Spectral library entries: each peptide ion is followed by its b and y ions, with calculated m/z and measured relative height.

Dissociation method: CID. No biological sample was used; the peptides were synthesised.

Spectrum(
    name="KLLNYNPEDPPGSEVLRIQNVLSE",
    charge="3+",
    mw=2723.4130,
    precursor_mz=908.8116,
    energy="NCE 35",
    msms={1766.896: (2, "b16"), 1752.913: (1, "y16"), 1653.812: (2, "b15"), 1637.886: (3, "y15"), 1554.743: (2, "b14"), 1540.833: (5, "y14"), 1443.780: (3, "y13"), 1425.701: (2, "b13"), 1386.759: (3, "y12"), 1338.669: (1, "b12"), 1299.727: (9, "y11"), 1298.666: (4, "y23^2"), 1289.187: (95, "b23^2"), 1281.647: (11, "b11"), 1245.671: (913, "b22^2"), 1189.129: (999, "b21^2"), 1185.582: (22, "y21^2"), 1184.595: (5, "b10"), 1170.684: (20, "y10"), 1139.595: (278, "b20^2"), 1128.561: (3, "y20^2"), 1087.542: (333, "b9"), 1082.573: (521, "b19^2"), 1071.616: (39, "y9"), 1047.029: (36, "y19^2"), 1018.544: (256, "b18^2"), 990.008: (95, "y18^2"), 972.515: (18, "b8"), 962.002: (140, "b17^2"), 958.532: (42, "y8"), 941.481: (7, "y17^2"), 883.952: (77, "b16^2"), 876.960: (24, "y16^2"), 843.472: (7, "b7"), 827.410: (64, "b15^2"), 819.446: (464, "y15^2"), 802.430: (44, "y7"), 777.875: (23, "b14^2"), 770.920: (14, "y14^2"), 746.420: (83, "b6"), 722.394: (4, "y13^2"), 713.354: (17, "b13^2"), 689.346: (46, "y6"), 669.838: (3, "b12^2"), 650.367: (3, "y11^2"), 641.327: (5, "b11^2"), 632.377: (24, "b5"), 592.801: (5, "b10^2"), 585.846: (3, "y10^2"), 561.288: (45, "y5"), 544.275: (12, "b9^2"), 536.311: (3, "y9^2"), 479.769: (1, "y8^2"), 469.313: (3, "b4"), 447.245: (25, "y4"), 373.713: (1, "b6^2"), 355.270: (5, "b3"), 348.177: (64, "y3")}
)

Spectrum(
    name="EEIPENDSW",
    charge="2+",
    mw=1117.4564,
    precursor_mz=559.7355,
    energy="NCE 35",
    msms={989.421: (37, "y8"), 914.374: (400, "b8"), 860.378: (21, "y7"), 827.342: (98, "b7"), 747.294: (999, "y6"), 712.315: (124, "b6"), 650.242: (18, "y5"), 598.272: (68, "b5"), 521.199: (161, "y4"), 469.229: (60, "b4"), 407.156: (87, "y3"), 372.177: (403, "b3"), 292.129: (330, "y2"), 259.092: (175, "b2"), 205.097: (542, "y1")}
)

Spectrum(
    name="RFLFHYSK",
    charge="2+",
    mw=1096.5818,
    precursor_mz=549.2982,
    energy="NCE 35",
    msms={951.484: (609, "b7"), 941.488: (90, "y7"), 864.452: (662, "b6"), 794.420: (93, "y6"), 701.388: (999, "b5"), 681.336: (85, "y5"), 564.329: (282, "b4"), 534.267: (680, "y4"), 476.245: (762, "b7^2"), 471.248: (133, "y7^2"), 432.729: (230, "b6^2"), 417.261: (133, "b3"), 397.208: (365, "y3"), 351.198: (460, "b5^2"), 341.171: (51, "y5^2"), 304.177: (51, "b2"), 282.668: (20, "b4^2"), 234.145: (248, "y2")}
)

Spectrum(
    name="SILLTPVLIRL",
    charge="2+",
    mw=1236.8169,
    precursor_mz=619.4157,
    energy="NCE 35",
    msms={1106.730: (4, "b10"), 1037.708: (183, "y9"), 950.628: (200, "b9"), 924.624: (281, "y8"), 837.544: (50, "b8"), 811.540: (708, "y7"), 724.460: (23, "b7"), 710.492: (999, "y6"), 625.392: (3, "b6"), 613.440: (4, "y5"), 575.900: (4, "y10^2"), 528.339: (370, "b5"), 514.371: (55, "y4"), 462.816: (4, "y8^2"), 427.292: (192, "b4"), 401.287: (63, "y3"), 355.750: (1, "y6^2"), 314.207: (240, "b3"), 307.223: (1, "y5^2"), 288.203: (225, "y2"), 201.123: (79, "b2")}
)

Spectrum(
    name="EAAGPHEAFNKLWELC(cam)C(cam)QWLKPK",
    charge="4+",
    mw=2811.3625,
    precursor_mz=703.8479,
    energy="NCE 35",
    msms={1660.834: (2, "y12"), 1547.750: (7, "y11"), 1361.670: (4, "y10"), 1306.649: (2, "y21^2"), 1242.619: (6, "y19^2"), 1232.628: (4, "y9"), 1164.520: (12, "b19^2"), 1152.543: (11, "b11"), 1125.564: (3, "y17^2"), 1119.544: (37, "y8"), 1025.524: (37, "y15^2"), 1024.448: (26, "b10"), 1007.451: (114, "b17^2"), 959.513: (71, "y7"), 951.990: (107, "y14^2"), 927.436: (29, "b16^2"), 910.405: (54, "b9"), 895.114: (90, "y22^3"), 894.968: (90, "y13^2"), 857.075: (44, "b21^3"), 847.756: (170, "y20^3"), 830.921: (691, "y12^2"), 814.377: (10, "b20^3"), 799.482: (100, "y6"), 790.878: (33, "b14^2"), 776.682: (67, "b19^3"), 774.379: (999, "y11^2"), 750.711: (83, "y17^3"), 726.357: (20, "b13^2"), 692.300: (88, "b7"), 681.339: (192, "y10^2"), 671.424: (325, "y5"), 634.995: (62, "y14^3"), 633.317: (74, "b12^2"), 618.626: (57, "b16^3"), 616.818: (203, "y9^2"), 596.981: (108, "y13^3"), 576.775: (54, "b11^2"), 563.257: (22, "b6"), 560.276: (126, "y8^2"), 554.283: (164, "y12^3"), 527.588: (11, "b14^3"), 516.588: (20, "y11^3"), 512.728: (25, "b10^2"), 485.345: (153, "y4"), 484.574: (11, "b13^3"), 480.260: (38, "y7^2"), 455.706: (1, "b9^2"), 454.562: (4, "y10^3"), 426.198: (14, "b5"), 411.547: (14, "y9^3"), 400.245: (6, "y6^2"), 384.853: (9, "b11^3"), 372.261: (103, "y3"), 346.654: (6, "b7^2"), 336.216: (39, "y5^2"), 329.146: (13, "b4"), 320.509: (1, "y7^3"), 282.132: (3, "b6^2"), 272.124: (25, "b3"), 267.166: (6, "y6^3"), 244.166: (102, "y2"), 243.176: (55, "y4^2"), 224.479: (3, "y5^3")}
)

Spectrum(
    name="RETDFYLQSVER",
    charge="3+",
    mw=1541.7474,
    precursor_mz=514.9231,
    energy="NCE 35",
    msms={1156.563: (1, "y9"), 1140.532: (2, "b9"), 1053.500: (7, "b8"), 925.441: (149, "b7"), 894.468: (12, "y7"), 812.357: (948, "b6"), 731.405: (142, "y6"), 693.830: (6, "y11^2"), 684.825: (62, "b11^2"), 649.294: (409, "b5"), 620.304: (79, "b10^2"), 618.321: (735, "y5"), 570.770: (402, "b9^2"), 527.254: (257, "b8^2"), 521.272: (7, "y8^2"), 502.226: (56, "b4"), 490.262: (891, "y4"), 463.224: (999, "b7^2"), 447.738: (94, "y7^2"), 406.682: (227, "b6^2"), 403.230: (319, "y3"), 387.199: (26, "b3"), 366.206: (250, "y6^2"), 325.151: (20, "b5^2"), 309.664: (168, "y5^2"), 304.162: (155, "y2"), 286.151: (28, "b2"), 202.119: (5, "y3^2"), 194.103: (3, "b3^2"), 175.119: (50, "y1")}
)

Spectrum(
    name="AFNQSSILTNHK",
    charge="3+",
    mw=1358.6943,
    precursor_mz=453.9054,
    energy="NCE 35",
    msms={1027.553: (1, "y9"), 899.495: (11, "y8"), 861.446: (1, "b8"), 812.462: (4, "y7"), 748.362: (5, "b7"), 725.430: (5, "y6"), 644.836: (50, "y11^2"), 635.278: (6, "b6"), 612.346: (23, "y5"), 607.302: (2, "b11^2"), 571.302: (999, "y10^2"), 548.246: (1, "b5"), 514.280: (26, "y9^2"), 499.262: (23, "y4"), 461.214: (2, "b4"), 450.251: (1, "y8^2"), 406.735: (4, "y7^2"), 398.215: (5, "y3"), 363.219: (7, "y6^2"), 333.156: (4, "b3"), 306.677: (10, "y5^2"), 284.172: (1, "y2"), 250.135: (2, "y4^2"), 219.113: (57, "b2"), 147.113: (1, "y1")}
)

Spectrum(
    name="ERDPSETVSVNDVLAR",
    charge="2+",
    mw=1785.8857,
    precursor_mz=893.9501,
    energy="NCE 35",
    msms={1612.781: (103, "b15"), 1541.744: (35, "b14"), 1501.749: (91, "y14"), 1428.660: (39, "b13"), 1386.722: (999, "y13"), 1329.592: (605, "b12"), 1289.670: (21, "y12"), 1214.565: (36, "b11"), 1202.638: (59, "y11"), 1100.522: (42, "b10"), 1073.595: (288, "y10"), 1001.453: (25, "b9"), 972.547: (107, "y9"), 914.421: (66, "b8"), 873.479: (241, "y8"), 829.429: (970, "y15^2"), 815.353: (27, "b7"), 786.447: (165, "y7"), 771.376: (34, "b14^2"), 751.378: (18, "y14^2"), 714.305: (160, "b6"), 687.378: (74, "y6"), 665.299: (29, "b12^2"), 645.338: (10, "y12^2"), 607.786: (6, "b11^2"), 585.263: (36, "b5"), 573.336: (27, "y5"), 537.301: (7, "y10^2"), 501.230: (7, "b9^2"), 498.231: (9, "b4"), 458.309: (576, "y4"), 457.714: (8, "b8^2"), 437.243: (10, "y8^2"), 401.178: (392, "b3"), 359.240: (26, "y3"), 286.151: (44, "b2")}
)

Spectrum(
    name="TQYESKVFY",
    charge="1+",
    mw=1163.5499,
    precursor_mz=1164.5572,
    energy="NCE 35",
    msms={1063.510: (1, "y8"), 983.483: (600, "b8"), 935.451: (60, "y7"), 836.415: (999, "b7"), 772.388: (23, "y6"), 737.346: (180, "b6"), 643.345: (77, "y5"), 609.251: (82, "b5"), 556.313: (46, "y4"), 522.219: (81, "b4"), 428.218: (6, "y3"), 393.177: (33, "b3"), 329.150: (1, "y2")}
)